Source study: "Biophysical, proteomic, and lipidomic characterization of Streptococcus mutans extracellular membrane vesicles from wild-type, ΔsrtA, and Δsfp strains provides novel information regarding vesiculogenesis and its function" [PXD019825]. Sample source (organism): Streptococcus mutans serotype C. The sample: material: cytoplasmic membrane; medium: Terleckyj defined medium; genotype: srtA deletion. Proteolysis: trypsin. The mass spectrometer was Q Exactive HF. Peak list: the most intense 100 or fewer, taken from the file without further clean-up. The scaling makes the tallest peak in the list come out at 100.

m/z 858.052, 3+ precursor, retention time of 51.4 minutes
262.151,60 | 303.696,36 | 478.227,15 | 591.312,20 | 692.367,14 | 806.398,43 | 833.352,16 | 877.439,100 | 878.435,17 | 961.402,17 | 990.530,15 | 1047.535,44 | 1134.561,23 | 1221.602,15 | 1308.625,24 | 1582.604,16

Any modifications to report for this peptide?
Yes; oxidation on M7.

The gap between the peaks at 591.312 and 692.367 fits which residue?
Observed 101.055, residue mass 101.048, matched to threonine (T).

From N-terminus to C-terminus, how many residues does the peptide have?
A total of 24 residues.

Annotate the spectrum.
262.151,y2 +SR
478.227,y4 +TD
591.312,y5 +I
692.367,y6 +T
806.398,y7 +N
877.439,y8 +A
990.530,y9 +I
1047.535,y10 +G
1134.561,y11 +S
1221.602,y12 +S
1308.625,y13 +S
833.352,b7
961.402,b8 +Q
1582.604,b15
878.435,y8 M+1

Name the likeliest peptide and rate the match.
GREDDLM[Oxidation]QSSESSSGIANTITDSR, probability 99%

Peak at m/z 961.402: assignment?
m/z 961.402 is identified as b8, representing the first 8 residues (GREDDLMQ), charge 1+.

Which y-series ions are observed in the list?
y2, y4, y5, y6, y7, y8, y9, y10, y11, y12 and y13.

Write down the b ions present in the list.
b7, b8 and b15.